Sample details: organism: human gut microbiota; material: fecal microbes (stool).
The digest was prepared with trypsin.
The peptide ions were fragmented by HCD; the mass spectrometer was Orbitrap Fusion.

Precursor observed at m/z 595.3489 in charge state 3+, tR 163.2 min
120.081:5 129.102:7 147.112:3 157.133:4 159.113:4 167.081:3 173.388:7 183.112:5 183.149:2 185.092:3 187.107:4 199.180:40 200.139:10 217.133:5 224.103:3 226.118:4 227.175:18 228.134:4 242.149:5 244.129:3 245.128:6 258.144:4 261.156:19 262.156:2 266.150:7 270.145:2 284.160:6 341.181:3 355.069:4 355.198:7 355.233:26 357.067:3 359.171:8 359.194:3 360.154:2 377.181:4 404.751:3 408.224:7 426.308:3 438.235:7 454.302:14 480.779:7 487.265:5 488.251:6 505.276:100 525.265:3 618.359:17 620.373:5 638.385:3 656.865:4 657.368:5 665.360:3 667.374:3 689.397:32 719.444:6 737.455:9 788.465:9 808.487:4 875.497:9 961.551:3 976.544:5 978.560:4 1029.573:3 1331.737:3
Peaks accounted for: {"120.081": "immonium F", "129.102": "y1-H2O", "147.112": "y1", "159.113": "SV-CO internal", "167.081": "PS-H2O internal", "185.092": "PS internal", "187.107": "SV internal", "199.180": "a2", "200.139": "QV-CO internal", "217.133": "PF-CO internal", "227.175": "b2", "228.134": "QV internal", "242.149": "IQ internal", "244.129": "y2-NH3", "245.128": "PF internal", "258.144": "SVA internal", "261.156": "y2", "266.150": "VPS-H2O internal", "284.160": "VPS internal", "355.198": "PSVA internal", "355.233": "b3", "359.171": "PFN internal", "359.194": "SVAT internal", "408.224": "y3", "426.308": "a4", "454.302": "b4", "487.265": "y4-H2O", "488.251": "y4-NH3", "505.276": "y4", "618.359": "y5", "620.373": "b6-H2O", "638.385": "b6", "656.865": "y13-H2O^2", "657.368": "y13-H2O^2 iso1", "689.397": "y6", "719.444": "b7-H2O", "737.455": "b7", "788.465": "y7", "808.487": "b8", "875.497": "y8", "976.544": "y9", "978.560": "b10-H2O", "1029.573": "y10-H2O"}
Best match: LIQVPSVATSVAIPFNK
Certainty: firm
Calculated mass: 1783.0244 Da; Mass error: +0.3 ppm; Intensity explained: 85%; Cleavages seen: 14 of 16; Residues the ladder does not order: P5-S6